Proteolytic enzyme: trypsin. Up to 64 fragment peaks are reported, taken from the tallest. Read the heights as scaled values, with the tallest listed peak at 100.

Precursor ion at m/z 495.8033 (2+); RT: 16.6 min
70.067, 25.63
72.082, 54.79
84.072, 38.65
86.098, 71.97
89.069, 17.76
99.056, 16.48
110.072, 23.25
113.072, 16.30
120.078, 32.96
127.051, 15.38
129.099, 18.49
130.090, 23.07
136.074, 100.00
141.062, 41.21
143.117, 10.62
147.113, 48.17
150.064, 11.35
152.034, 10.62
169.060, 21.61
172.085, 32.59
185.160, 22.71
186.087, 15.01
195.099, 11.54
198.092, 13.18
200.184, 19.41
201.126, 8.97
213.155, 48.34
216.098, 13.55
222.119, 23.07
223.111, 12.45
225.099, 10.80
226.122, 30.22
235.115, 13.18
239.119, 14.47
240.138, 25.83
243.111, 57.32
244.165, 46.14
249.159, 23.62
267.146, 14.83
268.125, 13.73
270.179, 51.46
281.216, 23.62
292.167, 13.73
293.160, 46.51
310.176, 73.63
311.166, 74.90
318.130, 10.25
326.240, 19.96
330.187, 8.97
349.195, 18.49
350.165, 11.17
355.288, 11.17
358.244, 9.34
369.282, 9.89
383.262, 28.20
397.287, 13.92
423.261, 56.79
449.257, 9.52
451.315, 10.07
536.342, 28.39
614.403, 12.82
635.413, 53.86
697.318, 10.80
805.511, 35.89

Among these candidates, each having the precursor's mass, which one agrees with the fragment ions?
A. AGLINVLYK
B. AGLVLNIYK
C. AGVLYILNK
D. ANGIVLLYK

Choose D, ANGIVLLYK.

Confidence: 99%
Assignments: 136.074 -> imm Y, 310.176 -> y2, 86.098 -> imm L/I, 243.111 -> b3, 423.261 -> y3, 72.082 -> imm V, 635.413 -> y5, 270.179 -> int. GIV, 147.113 -> y1, 805.511 -> y7, 536.342 -> y4, 383.262 -> int. GIVL, 169.060 -> b2-NH3, 326.240 -> int. IVL, 129.099 -> y1-H2O, 186.087 -> b2, 292.167 -> y2-H2O, 225.099 -> b3-H2O